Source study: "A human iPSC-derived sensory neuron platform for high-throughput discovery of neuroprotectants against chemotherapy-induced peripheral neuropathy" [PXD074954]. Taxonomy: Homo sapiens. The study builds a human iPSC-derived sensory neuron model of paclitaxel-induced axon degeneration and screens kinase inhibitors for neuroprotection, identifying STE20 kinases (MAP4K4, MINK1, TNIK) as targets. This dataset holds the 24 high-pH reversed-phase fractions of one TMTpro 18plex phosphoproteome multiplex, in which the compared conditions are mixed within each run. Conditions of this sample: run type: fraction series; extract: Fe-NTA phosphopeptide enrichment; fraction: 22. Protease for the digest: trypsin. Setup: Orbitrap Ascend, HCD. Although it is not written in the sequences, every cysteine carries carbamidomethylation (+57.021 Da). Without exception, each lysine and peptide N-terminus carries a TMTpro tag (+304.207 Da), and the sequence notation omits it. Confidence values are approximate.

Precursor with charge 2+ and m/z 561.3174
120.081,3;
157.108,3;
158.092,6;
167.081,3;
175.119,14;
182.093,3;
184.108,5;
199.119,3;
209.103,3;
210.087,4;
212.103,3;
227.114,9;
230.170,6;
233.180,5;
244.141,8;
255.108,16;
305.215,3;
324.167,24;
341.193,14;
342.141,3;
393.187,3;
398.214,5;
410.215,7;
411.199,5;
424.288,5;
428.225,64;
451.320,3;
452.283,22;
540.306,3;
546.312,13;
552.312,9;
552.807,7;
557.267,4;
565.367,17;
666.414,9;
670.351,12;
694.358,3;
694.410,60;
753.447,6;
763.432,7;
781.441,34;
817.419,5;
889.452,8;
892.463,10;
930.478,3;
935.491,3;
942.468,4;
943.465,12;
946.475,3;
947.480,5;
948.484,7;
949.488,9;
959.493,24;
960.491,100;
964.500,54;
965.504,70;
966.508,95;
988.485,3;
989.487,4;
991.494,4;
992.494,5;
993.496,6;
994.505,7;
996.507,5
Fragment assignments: imm F = 120.081, y1-H2O+ = 157.108, y1-NH3+ = 158.092, y1+ = 175.119, y2-NH3+ = 227.114, y2+ = 244.141, intact tag = 305.215, y3-NH3+ = 324.167, y3+ = 341.193, y4-H2O+ = 410.215, y4-NH3+ = 411.199, a1+ = 424.288, y4+ = 428.225, b1+ = 452.283, parent-H2O++ = 552.312, parent-NH3++ = 552.807, y5+ = 557.267, b2+ = 565.367, a3+ = 666.414, y6+ = 670.351, b3+ = 694.410, a4+ = 753.447, b4-H2O+ = 763.432, b4+ = 781.441
Top candidate: FLESPS(-h2o)R (confidence 90%)
PTMs: dehydration on S6
Formula: C45[13C]7H81N11[15N]2O14
Monoisotopic mass: 1120.6201 Da
Explained intensity: 40%
Bonds covered: 6 of 6
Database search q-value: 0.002
Source protein: YEATS domain-containing protein 2 (YEATS2, Q9ULM3)
Position in protein: 115-121
Taxon: Homo sapiens
Observed mass: 1120.620 Da
Order not shown by the fragments: none